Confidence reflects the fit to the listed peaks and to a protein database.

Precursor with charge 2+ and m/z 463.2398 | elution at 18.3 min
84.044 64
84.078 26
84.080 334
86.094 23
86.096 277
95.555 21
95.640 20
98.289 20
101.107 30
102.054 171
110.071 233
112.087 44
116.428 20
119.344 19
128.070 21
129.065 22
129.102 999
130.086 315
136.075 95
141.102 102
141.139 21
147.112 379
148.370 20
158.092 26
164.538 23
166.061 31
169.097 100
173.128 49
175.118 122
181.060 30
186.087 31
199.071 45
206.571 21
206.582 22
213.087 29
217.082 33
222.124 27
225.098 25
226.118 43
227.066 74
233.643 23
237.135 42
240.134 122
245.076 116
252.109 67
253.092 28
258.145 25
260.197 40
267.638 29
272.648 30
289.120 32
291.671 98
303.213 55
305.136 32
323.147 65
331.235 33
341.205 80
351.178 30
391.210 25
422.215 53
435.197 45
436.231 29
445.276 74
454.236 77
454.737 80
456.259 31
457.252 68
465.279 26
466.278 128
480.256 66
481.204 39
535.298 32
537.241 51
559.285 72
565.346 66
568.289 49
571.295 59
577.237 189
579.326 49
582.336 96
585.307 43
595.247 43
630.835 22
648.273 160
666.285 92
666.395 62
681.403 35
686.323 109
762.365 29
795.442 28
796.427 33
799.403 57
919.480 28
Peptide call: EDVHNAIK
Estimated probability: 99%
Mods: none | Matched intensity: 62% | Bonds covered: 7 of 7
Fragment annotation: 147.112 [y1]; 260.197 [y2]; 331.235 [y3]; 445.276 [y4]; 582.336 [y5]; 291.671 [y5++]; 681.403 [y6]; 341.205 [y6++]; 796.427 [y7]; 245.076 [b2]; 481.204 [b4]; 595.247 [b5]; 666.285 [b6]; 129.102 [y1-H2O]; 130.086 [y1-NH3]; 227.066 [b2-H2O]; 577.237 [b5-H2O]; 289.120 [b5-H2O++]; 648.273 [b6-H2O]; 102.054 [a1]; 217.082 [a2]; 454.236 [precursor-H2O++]; 323.147 [int HNA]; 351.178 [int VHN]; 422.215 [int VHNA]; 436.231 [int HNAI]; 84.044 [immonium E-H2O]; 84.080 [immonium K-NH3]; 86.096 [immonium L/I]; 101.107 [immonium K]; 110.071 [immonium H]; 454.737 [precursor-H2O++ 13C]

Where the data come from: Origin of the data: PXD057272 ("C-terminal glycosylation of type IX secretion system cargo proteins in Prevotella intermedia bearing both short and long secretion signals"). The sample derives from Prevotella intermedia ATCC 25611 = DSM 20706. The sample: strain: ATCC 25611; medium: brain-heart infusion and tryptic soy broth with hemin, vitamin K and cysteine; time: 24 h growth. Proteolysis was carried out with trypsin. MS used: Orbitrap Fusion Lumos.